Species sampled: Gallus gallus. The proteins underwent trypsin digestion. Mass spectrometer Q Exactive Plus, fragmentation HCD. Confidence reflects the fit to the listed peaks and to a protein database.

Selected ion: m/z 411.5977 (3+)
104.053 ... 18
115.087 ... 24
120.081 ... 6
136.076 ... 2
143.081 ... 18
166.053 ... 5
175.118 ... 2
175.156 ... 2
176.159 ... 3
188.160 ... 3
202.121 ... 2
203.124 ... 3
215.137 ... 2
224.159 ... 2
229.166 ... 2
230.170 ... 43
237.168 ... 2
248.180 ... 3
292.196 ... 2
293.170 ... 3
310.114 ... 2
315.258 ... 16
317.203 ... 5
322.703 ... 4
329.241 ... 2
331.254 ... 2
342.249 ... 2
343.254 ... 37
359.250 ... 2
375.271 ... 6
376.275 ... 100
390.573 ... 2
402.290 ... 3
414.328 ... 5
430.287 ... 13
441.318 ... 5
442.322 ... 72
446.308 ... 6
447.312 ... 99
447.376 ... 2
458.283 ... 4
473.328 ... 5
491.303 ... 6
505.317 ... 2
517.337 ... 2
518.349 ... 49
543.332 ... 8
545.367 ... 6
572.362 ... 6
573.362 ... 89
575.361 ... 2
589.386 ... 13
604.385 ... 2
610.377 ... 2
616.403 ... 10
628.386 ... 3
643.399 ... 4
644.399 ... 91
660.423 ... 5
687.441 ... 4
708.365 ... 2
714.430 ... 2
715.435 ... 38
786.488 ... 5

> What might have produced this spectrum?
[+229.1629]-IVMAAAAK[+229.1629]
Reliability: 0.99

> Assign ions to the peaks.
imm(M) 104.053, AA-CO internal 115.087, AA internal 143.081, y2 2+ 224.159, tag ion 230.170, a1 315.258, b1 343.254, y1-NH3 359.250, y1 376.275, a2 414.328, y2-NH3 430.287, b2 442.322, y2 447.312, y3 518.349, a3 545.367, y4-NH3 572.362, b3 573.362, y4 589.386, a4 616.403, y5-NH3 643.399, b4 644.399, y5 660.423, a5 687.441, b5 715.435

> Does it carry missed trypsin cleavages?
No missed cleavages.

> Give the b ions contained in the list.
b1, b2, b3, b4 and b5.

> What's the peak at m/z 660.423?
The annotation at m/z 660.423 is y5, which stands for the last 5 residues (AAAAK), charge 1+.